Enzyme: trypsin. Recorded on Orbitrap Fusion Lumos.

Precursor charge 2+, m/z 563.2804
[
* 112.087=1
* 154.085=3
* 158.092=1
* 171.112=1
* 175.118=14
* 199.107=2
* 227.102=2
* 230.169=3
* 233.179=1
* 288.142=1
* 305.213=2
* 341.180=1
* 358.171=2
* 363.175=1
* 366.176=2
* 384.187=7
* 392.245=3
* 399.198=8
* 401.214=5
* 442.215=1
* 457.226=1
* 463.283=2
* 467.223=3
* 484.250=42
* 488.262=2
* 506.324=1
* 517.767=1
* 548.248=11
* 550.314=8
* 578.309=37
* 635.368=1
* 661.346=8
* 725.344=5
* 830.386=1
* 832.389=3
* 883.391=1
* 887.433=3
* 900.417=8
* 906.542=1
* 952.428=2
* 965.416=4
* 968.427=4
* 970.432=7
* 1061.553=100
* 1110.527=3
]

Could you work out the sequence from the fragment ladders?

Precursor m/z 563.2804, charge 2+, neutral mass 1124.546 Da.

With water plus a proton (19.018) as the starting point, the y ladder from the C-terminus reads:
y1 175.118: +156.100 = R
y3 401.214: +226.096 = a gap, perhaps E + P
y4 548.248: +147.034 = M(+15.99)
MH+ - last y ion: 577.31 = a gap, perhaps S + W, after taking off the terminal +304.21

b series, read from the N-terminus, starting from a proton (1.007):
b1 392.245: +391.238 = S with the terminal +304.21
b2 463.283: +71.038 = A
b3 578.309: +115.026 = D
b4 725.344: +147.035 = M(+15.99)
Last b ion to MH+ minus water: 382.20 = residues left unassigned

What the steps support is [TMTpro]-SADM[Oxidation][gap 226.096]R; they leave the rest open.

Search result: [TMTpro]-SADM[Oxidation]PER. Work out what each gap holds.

226.096 = PE (calculated 226.095)
The peptide's calculated mass is 1124.546 Da.

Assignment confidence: near certain
What each peak is:
m/z 484.25: y4-CH4SO
m/z 578.31: b3
m/z 175.12: y1
m/z 548.25: y4
m/z 550.31: a3
m/z 661.35: b4-CH4SO
m/z 384.19: y3-NH3
m/z 401.21: y3
m/z 725.34: b4
m/z 392.25: b1
m/z 463.28: b2
m/z 305.21: tag ion
m/z 158.09: y1-NH3
m/z 112.09: immonium R-NH3